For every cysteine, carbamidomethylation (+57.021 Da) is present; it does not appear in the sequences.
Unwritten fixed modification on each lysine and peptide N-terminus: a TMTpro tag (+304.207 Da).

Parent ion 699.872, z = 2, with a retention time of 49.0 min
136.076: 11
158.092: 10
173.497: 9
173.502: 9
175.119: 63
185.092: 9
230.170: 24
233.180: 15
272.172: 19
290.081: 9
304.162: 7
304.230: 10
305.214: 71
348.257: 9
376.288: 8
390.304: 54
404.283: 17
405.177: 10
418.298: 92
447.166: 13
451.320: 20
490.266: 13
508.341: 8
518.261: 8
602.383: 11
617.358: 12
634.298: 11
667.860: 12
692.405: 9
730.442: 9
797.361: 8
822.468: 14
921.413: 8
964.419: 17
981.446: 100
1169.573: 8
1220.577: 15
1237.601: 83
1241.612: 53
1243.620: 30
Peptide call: LPSYGLCER (0.99)
Calculated monoisotopic mass: 1397.7298 Da
Protein: Calcium-binding and coiled-coil domain-containing protein 1 (Calcoco1, Q66HR5)
Protein positions: 549-557
Observed mass: 1397.729 Da
Peaks accounted for: 981.45 (y8), 418.30 (b1), 305.21 (cleaved tag), 175.12 (y1), 390.30 (a1), 964.42 (y8-NH3), 822.47 (b5), 447.17 (y3-NH3), 602.38 (b3), 634.30 (y5), 136.08 (imm(Y)), 158.09 (y1-NH3), 405.18 (internal PSYG), 290.08 (internal CE), 185.09 (internal PS), 797.36 (y6), 518.26 (internal PSYGL), 304.16 (y2)

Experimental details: Species sampled: Rattus norvegicus. Experimental condition: material: whole brain. Enzymatic digestion was performed using trypsin. MS/MS on Orbitrap Fusion, fragmentation by HCD.